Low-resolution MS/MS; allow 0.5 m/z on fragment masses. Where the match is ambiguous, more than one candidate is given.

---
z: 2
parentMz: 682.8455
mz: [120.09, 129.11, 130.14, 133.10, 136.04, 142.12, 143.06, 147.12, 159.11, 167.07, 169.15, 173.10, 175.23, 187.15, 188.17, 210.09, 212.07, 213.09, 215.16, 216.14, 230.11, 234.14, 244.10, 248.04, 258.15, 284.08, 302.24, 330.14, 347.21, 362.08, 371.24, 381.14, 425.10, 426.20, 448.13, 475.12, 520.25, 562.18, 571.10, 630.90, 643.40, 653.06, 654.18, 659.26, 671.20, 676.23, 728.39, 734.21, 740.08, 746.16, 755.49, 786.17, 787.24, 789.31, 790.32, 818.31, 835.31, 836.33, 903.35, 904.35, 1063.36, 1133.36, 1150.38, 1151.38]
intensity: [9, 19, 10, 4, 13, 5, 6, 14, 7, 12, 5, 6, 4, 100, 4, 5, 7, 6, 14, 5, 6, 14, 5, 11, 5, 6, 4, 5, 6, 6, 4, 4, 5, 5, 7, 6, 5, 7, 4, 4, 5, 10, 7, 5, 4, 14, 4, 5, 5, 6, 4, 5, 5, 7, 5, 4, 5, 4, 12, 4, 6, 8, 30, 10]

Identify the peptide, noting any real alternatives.
- TISC[+57.0215]NLNNTISK (99%)

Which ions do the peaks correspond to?
129.11 (y1-H2O) | 147.12 (y1) | 187.15 (a2) | 215.16 (b2) | 234.14 (y2) | 284.08 (b3-H2O) | 347.21 (y3) | 448.13 (y4) | 562.18 (y5) | 659.26 (y6-NH3) | 671.20 (b6-H2O) | 676.23 (y6) | 786.17 (b7-NH3) | 789.31 (y7) | 903.35 (y8) | 904.35 (y8 13C) | 1063.36 (y9) | 1133.36 (y10-NH3) | 1150.38 (y10) | 1151.38 (y10 13C)

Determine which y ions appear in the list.
y1, y2, y3, y4, y5, y6, y7, y8, y9 and y10.